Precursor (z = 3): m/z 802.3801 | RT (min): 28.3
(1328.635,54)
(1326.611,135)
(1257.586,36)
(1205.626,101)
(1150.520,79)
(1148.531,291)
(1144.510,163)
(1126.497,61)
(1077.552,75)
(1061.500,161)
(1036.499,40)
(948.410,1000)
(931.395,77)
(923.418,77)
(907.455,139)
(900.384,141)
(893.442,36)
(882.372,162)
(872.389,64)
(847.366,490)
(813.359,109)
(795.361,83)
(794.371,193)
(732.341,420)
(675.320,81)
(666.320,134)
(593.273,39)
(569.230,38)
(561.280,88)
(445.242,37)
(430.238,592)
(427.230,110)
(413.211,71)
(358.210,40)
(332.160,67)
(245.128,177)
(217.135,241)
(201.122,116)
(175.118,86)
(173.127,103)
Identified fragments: y1 +R at 175.118, y4 +PGT at 430.238, y5 +M at 561.280, y6 +N at 675.320, y7 +G at 732.341, y8 +D at 847.366, y9 +T at 948.410, y10 +I at 1061.500, y11 +S at 1148.531, b2 +ML at 245.128, b3 +S at 332.160, b6 +GGF at 593.273, b8 +GY at 813.359, b9 +S at 900.384, b11 +PF at 1144.510, b12 +L at 1257.586, y4-NH3 at 413.211, y9-NH3 at 931.395, b9-H2O at 882.372, b11-H2O at 1126.497, b13-H2O at 1326.611, a2 at 217.135, a9 at 872.389, int(LS-CO) at 173.127, int(LS) at 201.122, int(PFL) at 358.210, int(SPFL) at 445.242
Ranking: {"MLSGGFGYSPFLSITDGNMPGTR": "very high"}
Formula: C106H161N27O33S2 | Monoisotopic mass: 2404.1192 Da | Intensity explained: 81% | Backbone bonds with an ion: 15 of 22 | Source protein: Myeloid leukemia factor 2 (MLF2, Q15773) | Location: 30-52 | Taxon: Homo sapiens | Observed mass: 2404.118 Da

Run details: The biological material was derived from Homo sapiens. The peptides come from proteins digested with trypsin. Dissociation method: HCD.